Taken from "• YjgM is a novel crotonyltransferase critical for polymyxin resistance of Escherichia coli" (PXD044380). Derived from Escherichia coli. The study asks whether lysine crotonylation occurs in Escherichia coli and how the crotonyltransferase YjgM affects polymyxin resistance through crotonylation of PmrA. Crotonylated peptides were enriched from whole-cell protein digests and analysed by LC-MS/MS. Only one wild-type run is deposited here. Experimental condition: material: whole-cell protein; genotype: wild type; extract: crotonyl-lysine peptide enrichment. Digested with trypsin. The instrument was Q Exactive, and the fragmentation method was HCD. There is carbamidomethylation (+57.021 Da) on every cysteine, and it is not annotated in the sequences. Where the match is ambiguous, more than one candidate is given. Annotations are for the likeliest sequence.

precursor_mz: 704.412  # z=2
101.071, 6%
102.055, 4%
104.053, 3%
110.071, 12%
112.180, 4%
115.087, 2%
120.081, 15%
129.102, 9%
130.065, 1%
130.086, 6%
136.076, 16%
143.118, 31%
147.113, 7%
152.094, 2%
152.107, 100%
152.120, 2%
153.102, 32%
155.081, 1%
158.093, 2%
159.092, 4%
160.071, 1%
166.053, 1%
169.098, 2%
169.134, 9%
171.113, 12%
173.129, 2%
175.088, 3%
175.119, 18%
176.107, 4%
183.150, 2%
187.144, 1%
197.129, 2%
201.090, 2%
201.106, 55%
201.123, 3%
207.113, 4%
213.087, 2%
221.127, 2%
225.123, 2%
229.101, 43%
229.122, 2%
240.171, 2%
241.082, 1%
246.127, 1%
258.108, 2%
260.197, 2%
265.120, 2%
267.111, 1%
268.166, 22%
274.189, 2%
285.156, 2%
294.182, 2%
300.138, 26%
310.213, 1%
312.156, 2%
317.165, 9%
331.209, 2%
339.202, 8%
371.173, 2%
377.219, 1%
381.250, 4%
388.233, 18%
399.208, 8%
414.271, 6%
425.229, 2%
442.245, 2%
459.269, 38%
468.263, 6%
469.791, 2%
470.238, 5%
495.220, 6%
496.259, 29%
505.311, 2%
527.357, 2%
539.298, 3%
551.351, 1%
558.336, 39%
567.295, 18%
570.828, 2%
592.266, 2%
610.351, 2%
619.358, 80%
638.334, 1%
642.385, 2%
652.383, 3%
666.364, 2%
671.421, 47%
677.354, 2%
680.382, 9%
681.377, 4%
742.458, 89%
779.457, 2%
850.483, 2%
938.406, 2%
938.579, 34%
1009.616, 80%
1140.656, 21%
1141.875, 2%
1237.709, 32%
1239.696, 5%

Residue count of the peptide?
The peptide is 14 residues long.

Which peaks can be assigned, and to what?
175.119	y1 +R
274.189	y2 +V
331.209	y3 +G
388.233	y4 +G
459.269	y5 +A
558.336	y6 +V
671.421	y7 +L
742.458	y8 +A
938.579	y9 +K[Crotonyl]
469.791	y9 2+
1009.616	y10 +A
505.311	y10 2+
1140.656	y11 +M
570.828	y11 2+
1237.709	y12 +P
619.358	y12 2+
171.113	b2 +AV
268.166	b3 +P
399.208	b4 +M
666.364	b6 +AK[Crotonyl]
850.483	b8 +AL
158.093	y1-NH3
442.245	y5-NH3
153.102	b2-H2O
143.118	a2
240.171	a3
169.134	int. VP-CO
197.129	int. VP
201.106	int. PM-CO
229.101	int. PM
285.156	int. VAGG
300.138	int. PMA
339.202	int. AK[Crotonyl]A
381.250	int. K[Crotonyl]AL
496.259	int. PMAK[Crotonyl]
567.295	int. PMAK[Crotonyl]A
680.382	int. PMAK[Crotonyl]AL
104.053	M immonium

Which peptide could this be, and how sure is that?
AVPMAK[Crotonyl]ALVAGGVR, good

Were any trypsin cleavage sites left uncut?
Zero missed sites.

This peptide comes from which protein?
KHG/KDPG aldolase (eda, P0A957), residues 29 to 42.

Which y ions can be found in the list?
y1, y2, y3, y4, y5, y6, y7, y8, y9, y10, y11 and y12.

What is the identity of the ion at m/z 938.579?
The peak at m/z 938.579 is y9: the last 9 residues (KALVAGGVR), charge 1+.